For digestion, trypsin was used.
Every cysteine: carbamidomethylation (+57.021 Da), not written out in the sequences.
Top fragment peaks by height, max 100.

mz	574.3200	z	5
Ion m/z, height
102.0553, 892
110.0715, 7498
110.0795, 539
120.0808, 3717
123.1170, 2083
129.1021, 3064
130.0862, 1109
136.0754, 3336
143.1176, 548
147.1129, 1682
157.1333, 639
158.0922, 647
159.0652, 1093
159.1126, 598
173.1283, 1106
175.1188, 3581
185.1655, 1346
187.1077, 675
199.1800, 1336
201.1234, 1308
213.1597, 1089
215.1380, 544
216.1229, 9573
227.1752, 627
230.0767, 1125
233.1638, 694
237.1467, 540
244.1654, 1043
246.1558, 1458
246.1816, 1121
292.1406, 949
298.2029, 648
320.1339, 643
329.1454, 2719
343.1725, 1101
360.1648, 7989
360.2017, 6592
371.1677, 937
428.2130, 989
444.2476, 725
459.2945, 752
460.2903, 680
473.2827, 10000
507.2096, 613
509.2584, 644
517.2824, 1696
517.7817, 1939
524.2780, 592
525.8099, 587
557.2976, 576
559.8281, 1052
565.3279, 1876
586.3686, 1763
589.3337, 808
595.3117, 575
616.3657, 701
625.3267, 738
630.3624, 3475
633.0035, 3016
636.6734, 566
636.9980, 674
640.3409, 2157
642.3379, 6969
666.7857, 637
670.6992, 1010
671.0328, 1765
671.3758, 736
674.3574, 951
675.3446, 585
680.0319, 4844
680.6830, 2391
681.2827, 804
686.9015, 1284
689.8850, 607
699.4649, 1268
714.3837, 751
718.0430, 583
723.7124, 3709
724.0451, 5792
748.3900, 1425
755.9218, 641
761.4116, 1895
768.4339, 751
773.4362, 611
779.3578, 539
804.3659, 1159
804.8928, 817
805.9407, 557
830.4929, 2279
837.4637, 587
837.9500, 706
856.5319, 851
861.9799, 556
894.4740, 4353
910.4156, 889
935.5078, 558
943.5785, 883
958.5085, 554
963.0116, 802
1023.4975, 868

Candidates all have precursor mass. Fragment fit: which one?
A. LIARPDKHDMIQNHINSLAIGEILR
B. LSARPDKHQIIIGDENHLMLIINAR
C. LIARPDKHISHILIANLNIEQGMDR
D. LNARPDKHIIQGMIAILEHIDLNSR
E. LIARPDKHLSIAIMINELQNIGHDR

Best fit: B
b and y ions matched to peaks: 4 for A, 22 for B, 2 for C, 1 for D and 2 for E.

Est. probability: 0.99
Interpreted peaks:
- 175.1188: y1
- 246.1558: y2
- 360.2017: y3
- 473.2827: y4
- 237.1467: y4++
- 586.3686: y5
- 830.4929: y7
- 943.5785: y8
- 748.3900: y13++
- 201.1234: b2
- 640.3409: b6
- 768.4339: b7
- 517.2824: b9++
- 630.3624: b11++
- 686.9015: b12++
- 837.4637: b15++
- 894.4740: b16++
- 963.0116: b17++
- 642.3379: b17+++
- 680.0319: b18+++
- 723.7124: b19+++
- 761.4116: b20+++
- 158.0922: y1-NH3
- 343.1725: y3-NH3
- 589.3337: y10-NH3++
- 444.2476: b8-H2O++
- 173.1283: a2
- 244.1654: a3
- 199.1800: int. II-CO
- 227.1752: int. II
- 102.0553: imm(E)
- 110.0715: imm(H)
- 517.7817: b9++ isotope
- 724.0451: b19+++ isotope